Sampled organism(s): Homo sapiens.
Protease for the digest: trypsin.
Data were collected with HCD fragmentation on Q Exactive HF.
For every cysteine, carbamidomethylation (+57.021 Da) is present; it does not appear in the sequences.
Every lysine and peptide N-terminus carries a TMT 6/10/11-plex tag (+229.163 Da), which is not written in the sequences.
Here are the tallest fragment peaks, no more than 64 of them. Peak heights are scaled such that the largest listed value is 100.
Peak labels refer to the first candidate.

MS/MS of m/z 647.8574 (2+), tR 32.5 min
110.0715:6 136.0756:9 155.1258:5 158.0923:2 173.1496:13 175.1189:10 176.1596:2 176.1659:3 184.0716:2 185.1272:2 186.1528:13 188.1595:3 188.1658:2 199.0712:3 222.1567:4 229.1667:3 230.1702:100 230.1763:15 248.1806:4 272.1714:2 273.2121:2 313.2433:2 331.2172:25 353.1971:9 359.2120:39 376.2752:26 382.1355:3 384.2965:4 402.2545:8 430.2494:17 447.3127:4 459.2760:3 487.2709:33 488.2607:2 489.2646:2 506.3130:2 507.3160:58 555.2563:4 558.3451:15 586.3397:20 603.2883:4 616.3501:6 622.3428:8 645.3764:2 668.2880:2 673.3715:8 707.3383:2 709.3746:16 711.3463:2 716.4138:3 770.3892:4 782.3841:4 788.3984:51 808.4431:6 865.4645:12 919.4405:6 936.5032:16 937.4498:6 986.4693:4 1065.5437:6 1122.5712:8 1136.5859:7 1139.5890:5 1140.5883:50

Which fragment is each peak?
376.2752: y1
507.3160: y2
622.3428: y3
709.3746: y4
808.4431: y5
865.4645: y6
936.5032: y7
359.2120: b1
430.2494: b2
487.2709: b3
586.3397: b4
673.3715: b5
788.3984: b6
919.4405: b7
770.3892: b6-18
331.2172: a1
402.2545: a2
459.2760: a3
558.3451: a4
645.3764: a5
230.1702: tag ion

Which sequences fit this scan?
EAGVSDMK
Confidence in the match: firm